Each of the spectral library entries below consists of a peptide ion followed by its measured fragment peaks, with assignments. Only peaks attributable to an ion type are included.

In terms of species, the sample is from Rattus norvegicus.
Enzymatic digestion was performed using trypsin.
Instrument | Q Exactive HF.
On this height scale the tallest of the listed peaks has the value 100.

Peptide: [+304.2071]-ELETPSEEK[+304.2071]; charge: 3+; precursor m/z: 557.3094
157.097 13 int PS-CO
167.082 12 int PS-H2O
171.113 2 int TP-CO
185.092 14 int PS
189.087 2 int SE-CO
199.071 2 int SE-H2O
199.108 2 int TP
217.082 4 int SE
226.164 2 y1^2
268.129 4 int TPS-H2O
286.140 2 int TPS
296.124 11 int PSE-H2O
305.215 9 cleaved tag
314.135 6 int PSE
346.125 1 int SEE
406.262 5 a1
415.182 2 int ETPS
434.257 42 b1
438.243 2 y5-H2O^2
443.177 3 int PSEE
447.249 7 y5^2
451.320 56 y1
519.347 6 a2
529.330 2 b2-H2O
547.341 43 b2
562.353 15 y2-H2O
580.363 49 y2
648.389 15 a3
676.384 100 b3
691.395 11 y3-H2O
709.406 31 y3
749.437 6 a4
759.421 29 b4-H2O
777.431 26 b4
778.433 49 y4-H2O
796.437 24 y4
875.477 1 y5-H2O
893.490 6 y5
961.517 2 b6
Probability correct: 99%

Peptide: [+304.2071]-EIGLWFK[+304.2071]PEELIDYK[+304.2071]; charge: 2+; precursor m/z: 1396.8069
305.215 24 cleaved tag
406.262 5 a1
434.257 37 b1
451.320 33 y1
519.345 5 a2
547.341 23 b2
580.378 5 int FK[+304.2071]
604.363 28 b3
614.383 68 y2
689.452 14 a4
717.447 50 b4
729.410 44 y3
766.457 6 int WFK[+304.2071]
842.493 17 y4
875.530 15 a5
903.526 42 b5
937.568 5 y5-H2O
955.578 14 y5
1022.598 7 a6
1050.591 32 b6
1084.622 10 y6
1292.706 11 y8-H2O
1310.717 100 y8
1454.902 20 a7
1482.897 91 b7
1708.995 6 b9
1743.018 24 y9
1838.034 10 b10
1890.087 17 y10
1951.118 6 b11
1952.124 10 b11 13C
2076.172 6 y11
2077.171 10 y11 13C
Probability correct: 99%

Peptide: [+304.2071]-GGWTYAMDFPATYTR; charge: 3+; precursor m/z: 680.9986
120.081 22 F immonium
136.076 100 Y immonium
141.102 3 int PA-CO
169.097 4 int PA
175.090 4 int AM-CO
175.119 9 y1
203.085 3 int AM
207.113 4 int YA-CO
235.108 7 int YA
237.123 4 int TY-CO
247.075 6 int MD
252.135 3 int PAT-H2O
259.140 4 y2-NH3
265.118 3 int TY
270.145 5 int PAT
276.167 3 y2
305.214 3 cleaved tag
318.112 6 int AMD
362.236 3 b1
419.257 8 b2
422.203 2 y3-NH3
439.230 3 y3
540.278 9 y4
577.339 10 a3
605.337 24 b3
611.315 15 y5
678.389 7 a4
688.374 55 b4-H2O
690.355 4 y6-H2O
691.340 6 y6-NH3
706.384 61 b4
708.367 89 y6
838.407 3 y7-NH3
841.453 8 a5
851.437 12 b5-H2O
855.435 52 y7
869.447 25 b5
912.489 3 a6
940.485 20 b6
952.446 3 y8-H2O
970.463 34 y8
1083.493 2 y9-H2O
1101.503 24 y9
1172.541 16 y10
1186.552 11 b8
1335.603 3 y11
Probability correct: 99%